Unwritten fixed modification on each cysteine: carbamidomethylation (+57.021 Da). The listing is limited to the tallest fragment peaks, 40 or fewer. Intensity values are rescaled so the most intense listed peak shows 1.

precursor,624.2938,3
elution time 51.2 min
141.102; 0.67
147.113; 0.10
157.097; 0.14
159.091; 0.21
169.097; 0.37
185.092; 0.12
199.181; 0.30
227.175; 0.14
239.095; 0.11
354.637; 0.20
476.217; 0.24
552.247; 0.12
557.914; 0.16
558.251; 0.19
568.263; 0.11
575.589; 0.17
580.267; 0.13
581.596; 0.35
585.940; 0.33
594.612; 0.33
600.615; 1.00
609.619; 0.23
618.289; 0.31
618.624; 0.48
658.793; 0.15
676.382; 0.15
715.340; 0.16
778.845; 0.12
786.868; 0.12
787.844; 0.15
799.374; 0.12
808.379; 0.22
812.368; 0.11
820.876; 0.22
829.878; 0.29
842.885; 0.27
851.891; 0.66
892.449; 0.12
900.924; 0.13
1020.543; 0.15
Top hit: APSWIDTGLSEMRLEK with a calcium ion in place of two protons (+37.947 Da) (unlocalised) (0.40)
Assigned peaks: 600.62 (y15 3+); 141.10 (a2); 851.89 (y14 2+); 618.62 (prec-NH3 3+); 169.10 (b2); 618.29 (prec-H2O 3+); 842.89 (y14-H2O 2+); 808.38 (y13 2+); 159.09 (imm. W); 715.34 (y12 2+); 676.38 (y5); 658.79 (y11 2+); 157.10 (internal-PS-CO); 185.09 (internal-PS); 892.45 (y7); 799.37 (y13-H2O 2+); 568.26 (y14 3+); 147.11 (y1)

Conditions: Sample source (organism): Bos taurus. Sample details: material: lens cortex (laser capture microdissected). Protein cleavage by trypsin. Fragmentation was carried out by HCD, with Q Exactive Plus as the instrument.